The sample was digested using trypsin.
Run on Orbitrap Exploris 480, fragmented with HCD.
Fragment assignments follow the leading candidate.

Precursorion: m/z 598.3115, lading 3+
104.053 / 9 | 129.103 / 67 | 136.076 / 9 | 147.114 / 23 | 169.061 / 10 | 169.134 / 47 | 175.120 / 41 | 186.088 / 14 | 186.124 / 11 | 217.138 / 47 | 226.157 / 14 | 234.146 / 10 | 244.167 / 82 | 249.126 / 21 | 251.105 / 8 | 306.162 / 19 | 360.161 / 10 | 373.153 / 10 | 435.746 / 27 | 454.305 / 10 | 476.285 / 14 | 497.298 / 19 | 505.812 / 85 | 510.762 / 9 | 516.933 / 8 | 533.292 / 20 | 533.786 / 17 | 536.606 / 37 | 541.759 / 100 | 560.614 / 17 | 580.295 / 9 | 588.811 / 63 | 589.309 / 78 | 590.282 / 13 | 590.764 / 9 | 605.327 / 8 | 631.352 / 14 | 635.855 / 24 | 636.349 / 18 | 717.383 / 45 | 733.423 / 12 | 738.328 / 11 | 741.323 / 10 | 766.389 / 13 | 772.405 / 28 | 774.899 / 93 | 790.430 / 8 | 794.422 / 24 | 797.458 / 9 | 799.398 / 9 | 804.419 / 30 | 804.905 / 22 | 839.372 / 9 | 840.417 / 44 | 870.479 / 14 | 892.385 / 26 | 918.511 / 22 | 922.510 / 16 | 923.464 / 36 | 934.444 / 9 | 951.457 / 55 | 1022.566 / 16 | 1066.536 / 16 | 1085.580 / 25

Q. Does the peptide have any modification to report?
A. No, none to report.

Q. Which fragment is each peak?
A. 104.05 = Imm-M; 136.08 = Imm-Y; 175.12 = y1; 217.14 = a2; 360.16 = b3; 516.93 = y12(3+); 560.61 = y13(3+); 631.35 = y5; 635.86 = y10(2+); 717.38 = y11(2+); 766.39 = y12-NH3(2+); 774.90 = y12(2+); 794.42 = y6; 840.42 = y13(2+); 922.51 = y7; 1085.58 = y8

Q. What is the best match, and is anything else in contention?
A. LMDYGKYKYEQAKR, 99%